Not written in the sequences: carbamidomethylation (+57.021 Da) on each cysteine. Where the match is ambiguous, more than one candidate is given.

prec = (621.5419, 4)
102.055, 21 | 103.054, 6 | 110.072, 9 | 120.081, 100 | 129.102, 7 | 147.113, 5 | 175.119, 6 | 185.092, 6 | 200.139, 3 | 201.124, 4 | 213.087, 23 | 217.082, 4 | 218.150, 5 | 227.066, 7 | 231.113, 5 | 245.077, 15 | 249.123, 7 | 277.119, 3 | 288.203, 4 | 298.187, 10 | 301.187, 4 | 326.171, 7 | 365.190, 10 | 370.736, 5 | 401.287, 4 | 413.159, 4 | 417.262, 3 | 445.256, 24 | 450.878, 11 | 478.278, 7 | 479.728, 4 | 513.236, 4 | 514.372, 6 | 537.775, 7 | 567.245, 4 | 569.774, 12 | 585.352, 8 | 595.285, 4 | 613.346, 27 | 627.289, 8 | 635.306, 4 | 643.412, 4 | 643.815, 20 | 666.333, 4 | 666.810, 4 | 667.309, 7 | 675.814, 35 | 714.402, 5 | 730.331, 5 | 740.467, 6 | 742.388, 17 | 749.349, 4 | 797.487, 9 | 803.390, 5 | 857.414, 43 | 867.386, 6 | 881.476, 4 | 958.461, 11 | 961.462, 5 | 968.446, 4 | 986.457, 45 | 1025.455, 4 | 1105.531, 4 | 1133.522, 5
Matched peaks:
- 147.113: y1 +K
- 218.150: y2 +A
- 730.331: y6
- 867.386: y7 +H
- 1025.455: y9 +SA
- 513.236: y9(2+)
- 569.774: y10(2+) +L
- 627.289: y11(2+) +D
- 675.814: y12(2+) +P
- 450.878: y12(3+)
- 749.349: y13(2+) +F
- 298.187: b2 +[+27.9949]-LR
- 445.256: b3 +F
- 613.346: b5 +PA
- 742.388: b6 +E
- 857.414: b7 +D
- 986.457: b8 +E
- 1133.522: b9 +F
- 129.102: y1-H2O
- 200.139: y2-H2O
- 201.124: y2-NH3
- 301.187: y3-CH4SO
- 666.333: y6-CH4SO
- 803.390: y7-CH4SO
- 961.462: y9-CH4SO
- 537.775: y10-CH4SO(2+)
- 595.285: y11-CH4SO(2+)
- 643.815: y12-CH4SO(2+)
- 666.810: y12-H2O(2+)
- 968.446: b8-H2O
- 417.262: a3
- 585.352: a5
- 958.461: a8
- 1105.531: a9
- 185.092: internal PD-CO
- 213.087: internal PD
- 217.082: internal ED-CO
- 227.066: internal ED-H2O
- 245.077: internal ED
- 249.123: internal EF-CO
- 277.119: internal EF
- 326.171: internal PDL
- 102.055: E immonium
- 110.072: H immonium
- 120.081: F immonium
Leading candidate: [+27.9949]-LRFPAEDEFPDLSAHNNHM[+15.9949]AK
Est. probability: 0.85
Runners-up: anything else, 0.15
Mods: formylation on the N-terminus and oxidation on M19
Formula: C108H159N31O35S
Calculated monoisotopic mass: 2482.1336 Da
Precursor error: +2.0 ppm
Share of listed intensity explained: 85%
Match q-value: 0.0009
Stretches of unproven order: L1-R2, P4-A5, S13-A14, N16-M19

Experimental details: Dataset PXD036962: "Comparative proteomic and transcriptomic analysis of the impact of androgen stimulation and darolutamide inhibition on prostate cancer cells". The sample was sourced from Homo sapiens. Conditions of this sample: strain: VCaP; material: prostate cancer cell line. Proteins were cut into peptides with trypsin. Measured on Q Exactive Plus (HCD).